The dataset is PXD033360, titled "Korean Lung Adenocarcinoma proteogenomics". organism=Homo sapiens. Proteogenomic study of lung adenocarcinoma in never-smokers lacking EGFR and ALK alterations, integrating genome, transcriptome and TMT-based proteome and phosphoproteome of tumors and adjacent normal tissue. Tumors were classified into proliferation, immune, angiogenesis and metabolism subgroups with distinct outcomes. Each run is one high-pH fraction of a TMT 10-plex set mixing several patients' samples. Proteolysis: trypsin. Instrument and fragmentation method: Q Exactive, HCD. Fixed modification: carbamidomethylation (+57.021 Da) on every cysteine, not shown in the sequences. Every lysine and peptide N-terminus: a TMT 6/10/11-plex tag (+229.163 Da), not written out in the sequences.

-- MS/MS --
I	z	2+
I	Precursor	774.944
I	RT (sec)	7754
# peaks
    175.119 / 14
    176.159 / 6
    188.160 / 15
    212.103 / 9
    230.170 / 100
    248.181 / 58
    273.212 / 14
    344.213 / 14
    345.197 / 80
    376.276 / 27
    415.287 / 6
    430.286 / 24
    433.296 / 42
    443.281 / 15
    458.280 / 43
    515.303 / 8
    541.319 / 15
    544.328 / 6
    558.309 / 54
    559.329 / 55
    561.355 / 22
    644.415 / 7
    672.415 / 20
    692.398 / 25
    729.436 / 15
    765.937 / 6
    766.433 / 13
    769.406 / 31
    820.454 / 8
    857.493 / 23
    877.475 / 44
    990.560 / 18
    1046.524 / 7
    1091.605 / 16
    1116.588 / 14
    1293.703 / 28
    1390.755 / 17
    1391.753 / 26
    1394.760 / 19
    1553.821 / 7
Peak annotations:
y1 +K 376.276
y2 +G 433.296
y3 +Q 561.355
y4 +M 692.398
y5 +Q 820.454
y6 +G 877.475
y7 +I 990.560
y8 +T 1091.605
b1 +D 345.197
b2 +L 458.280
b3 +T 559.329
b4 +I 672.415
b5 +G 729.436
b6 +Q 857.493
b8 +MQ 1116.588
y2-H2O 415.287
y3-NH3 544.328
b3-H2O 541.319
a2 430.286
a4 644.415
prec-H2O^2+ 765.937
prec-NH3^2+ 766.433
cleaved tag 230.170
Peptide call: DLTIGQMQGK
Estimated confidence: firm
Modified residues: only the fixed ones | Formula: C61[13C]8H119N15[15N]2O20S | Backbone bonds with an ion: 9 of 9 | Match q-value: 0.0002 | Protein: Protein phosphatase methylesterase 1 (PPME1, Q9Y570) | Protein positions: 329-338 | Taxon: Homo sapiens | Observed mass: 1547.873 Da